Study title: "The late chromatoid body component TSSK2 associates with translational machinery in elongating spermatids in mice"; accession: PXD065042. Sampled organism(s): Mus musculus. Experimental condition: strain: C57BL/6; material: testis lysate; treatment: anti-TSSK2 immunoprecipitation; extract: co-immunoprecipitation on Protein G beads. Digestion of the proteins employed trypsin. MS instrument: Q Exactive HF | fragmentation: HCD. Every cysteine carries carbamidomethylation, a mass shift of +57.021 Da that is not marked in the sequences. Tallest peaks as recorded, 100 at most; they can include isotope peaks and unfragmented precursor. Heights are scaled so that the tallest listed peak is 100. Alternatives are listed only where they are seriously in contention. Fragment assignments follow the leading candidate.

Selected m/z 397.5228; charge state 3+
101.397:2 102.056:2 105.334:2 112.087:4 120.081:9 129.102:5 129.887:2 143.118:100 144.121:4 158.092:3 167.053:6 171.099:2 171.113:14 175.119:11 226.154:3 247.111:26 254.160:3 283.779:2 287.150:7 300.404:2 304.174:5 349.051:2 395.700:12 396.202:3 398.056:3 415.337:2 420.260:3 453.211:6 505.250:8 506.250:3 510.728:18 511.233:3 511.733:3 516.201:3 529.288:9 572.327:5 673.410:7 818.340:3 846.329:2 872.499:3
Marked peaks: 102.06 [E immonium], 112.09 [R-NH3 immonium], 143.12 [a2], 144.12 [a2 isotope], 158.09 [y1-NH3], 171.11 [b2], 175.12 [y1], 395.70 [y6^2], 396.20 [y6^2 isotope], 453.21 [y7^2], 505.25 [y4], 506.25 [y4 isotope], 510.73 [y8^2], 511.23 [y8^2 isotope], 511.73 [y8^2 2nd isotope], 516.20 [internal DDER]
Putative peptide: GLDDERGSWR
Assignment confidence: 99%
Mods: none | Formula: C49H75N17O18 | Calculated mass: 1189.5476 Da | Precursor mass error: -0.9 ppm | Share of listed intensity explained: 63% | Bonds covered: 5 of 9 | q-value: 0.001 | Protein's organism: Mus musculus | Order not shown by the fragments: G1-L2, E5-R6, G7-W9